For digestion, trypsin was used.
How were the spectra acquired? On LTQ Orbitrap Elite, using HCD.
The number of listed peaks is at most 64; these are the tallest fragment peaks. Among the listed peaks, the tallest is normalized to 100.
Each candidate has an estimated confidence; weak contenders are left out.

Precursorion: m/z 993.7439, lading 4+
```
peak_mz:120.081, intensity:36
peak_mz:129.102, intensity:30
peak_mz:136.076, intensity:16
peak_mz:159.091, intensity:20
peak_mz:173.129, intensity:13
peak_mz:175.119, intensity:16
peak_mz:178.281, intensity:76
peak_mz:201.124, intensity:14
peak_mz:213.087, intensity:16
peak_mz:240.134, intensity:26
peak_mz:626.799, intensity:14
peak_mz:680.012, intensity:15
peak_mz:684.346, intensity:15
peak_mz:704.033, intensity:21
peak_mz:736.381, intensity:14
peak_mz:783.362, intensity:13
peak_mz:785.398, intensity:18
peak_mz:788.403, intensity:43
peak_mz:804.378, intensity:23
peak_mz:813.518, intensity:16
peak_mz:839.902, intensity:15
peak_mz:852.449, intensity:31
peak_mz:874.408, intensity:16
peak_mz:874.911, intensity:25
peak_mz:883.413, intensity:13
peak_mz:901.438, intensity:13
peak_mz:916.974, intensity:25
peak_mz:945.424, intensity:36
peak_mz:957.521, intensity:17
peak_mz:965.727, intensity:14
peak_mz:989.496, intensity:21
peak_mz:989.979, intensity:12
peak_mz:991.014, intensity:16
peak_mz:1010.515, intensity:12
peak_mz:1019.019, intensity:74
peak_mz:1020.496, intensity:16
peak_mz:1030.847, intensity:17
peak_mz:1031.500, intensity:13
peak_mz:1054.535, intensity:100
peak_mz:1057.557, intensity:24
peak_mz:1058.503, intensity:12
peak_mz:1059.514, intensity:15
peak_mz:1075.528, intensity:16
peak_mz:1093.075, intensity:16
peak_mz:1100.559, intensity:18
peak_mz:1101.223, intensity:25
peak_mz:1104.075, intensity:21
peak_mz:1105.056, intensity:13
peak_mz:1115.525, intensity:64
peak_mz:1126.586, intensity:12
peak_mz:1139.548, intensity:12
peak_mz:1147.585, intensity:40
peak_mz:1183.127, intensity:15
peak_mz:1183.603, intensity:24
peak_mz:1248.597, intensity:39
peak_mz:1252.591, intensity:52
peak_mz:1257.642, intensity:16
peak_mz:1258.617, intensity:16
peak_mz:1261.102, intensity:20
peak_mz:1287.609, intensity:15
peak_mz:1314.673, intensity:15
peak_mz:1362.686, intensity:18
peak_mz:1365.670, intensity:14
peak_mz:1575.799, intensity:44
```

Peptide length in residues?
36 amino acid residues.

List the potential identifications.
#1 LSGDWNPLHIDPDFASVAGFEKPILHGLC(cam)TFGFSAR (confidence 0.99)

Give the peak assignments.
175.119  y(1) +R
684.346  y(6)
785.398  y(7) +T
945.424  y(8) +C(cam)
1058.503  y(9) +L
1115.525  y(10) +G
1252.591  y(11) +H
626.799  y(11) 2+
1365.670  y(12) +L
1575.799  y(14) +PI
788.403  y(14) 2+
852.449  y(15) 2+ +K
916.974  y(16) 2+ +E
1019.019  y(18) 2+ +GF
1054.535  y(19) 2+ +A
1104.075  y(20) 2+ +V
736.381  y(20) 3+
1147.585  y(21) 2+ +S
1183.127  y(22) 2+ +A
1362.686  y(25) 2+ +PDF
1100.559  y(30) 3+
201.124  b(2) +LS
1020.496  b(9)
1248.597  b(11) +ID
804.378  b(14) 2+ +PDF
839.902  b(15) 2+ +A
883.413  b(16) 2+ +S
1010.515  y(18)-NH3 2+
240.134  b(3)-H2O
874.408  b(16)-H2O 2+
874.911  b(16)-NH3 2+
173.129  a(2)
989.496  p-NH3 4+
213.087  int(DP)
120.081  immonium F
159.091  immonium W
1059.514  y(9) isotope

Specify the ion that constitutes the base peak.
m/z 1054.535, ion y(19) 2+, the last 19 residues (AGFEKPILHGLCTFGFSAR), charge 2+.

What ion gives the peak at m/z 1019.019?
At m/z 1019.019: y(18) 2+, corresponding to the last 18 residues (GFEKPILHGLCTFGFSAR), charge 2+.

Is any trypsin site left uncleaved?
The peptide contains none.